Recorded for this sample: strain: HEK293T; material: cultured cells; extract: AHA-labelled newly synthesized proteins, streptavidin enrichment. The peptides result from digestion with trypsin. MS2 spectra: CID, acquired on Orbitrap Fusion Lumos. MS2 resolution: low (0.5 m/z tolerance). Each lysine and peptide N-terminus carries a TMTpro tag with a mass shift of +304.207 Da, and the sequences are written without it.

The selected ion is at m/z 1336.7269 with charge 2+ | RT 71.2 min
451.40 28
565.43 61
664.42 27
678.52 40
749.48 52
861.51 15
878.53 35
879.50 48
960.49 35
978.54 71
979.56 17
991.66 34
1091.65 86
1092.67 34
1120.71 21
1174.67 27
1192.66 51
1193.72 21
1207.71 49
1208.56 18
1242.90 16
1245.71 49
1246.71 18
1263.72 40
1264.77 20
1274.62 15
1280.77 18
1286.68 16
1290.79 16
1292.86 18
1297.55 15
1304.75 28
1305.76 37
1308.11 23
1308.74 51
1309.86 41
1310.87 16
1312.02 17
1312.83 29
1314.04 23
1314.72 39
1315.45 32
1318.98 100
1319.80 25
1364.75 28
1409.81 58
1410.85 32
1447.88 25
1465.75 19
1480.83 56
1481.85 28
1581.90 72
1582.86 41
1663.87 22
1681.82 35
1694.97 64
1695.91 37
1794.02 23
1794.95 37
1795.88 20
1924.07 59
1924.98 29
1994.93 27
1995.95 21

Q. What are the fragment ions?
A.
y1: 451.40
y2: 565.43
b3: 664.42
y3: 678.52
y4: 749.48
y5-NH3 or b6-H2O: 861.51
y5: 878.53
b6: 879.50
b7-H2O: 960.49
b7: 978.54
b7 isotope: 979.56
y6: 991.66
b8: 1091.65
b8 isotope: 1092.67
y7: 1120.71
b9-H2O: 1174.67
b9: 1192.66
b9 isotope: 1193.72
y8: 1207.71
y8 isotope: 1208.56
b10-H2O: 1245.71
b10-H2O isotope: 1246.71
b10: 1263.72
b10 isotope: 1264.77
y9-H2O: 1290.79
y9: 1308.74
y9 isotope: 1309.86
b11: 1364.75
y10: 1409.81
y10 isotope: 1410.85
b12-H2O: 1447.88
b12: 1465.75
y11: 1480.83
y11 isotope: 1481.85
y12: 1581.90
y12 isotope: 1582.86
b14-H2O: 1663.87
b14: 1681.82
y13: 1694.97
y13 isotope: 1695.91
y14: 1794.02
b15: 1794.95
b15 isotope: 1795.88
b16: 1924.07
b16 isotope: 1924.98
b17: 1994.93
b17 isotope: 1995.95

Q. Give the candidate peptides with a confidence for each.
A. ETEGGTVLTATTSELEAINK
Match confidence: 99%

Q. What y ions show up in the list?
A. y1, y2, y3, y4, y5, y6, y7, y8, y9, y10, y11, y12, y13 and y14.

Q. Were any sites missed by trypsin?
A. Zero missed sites.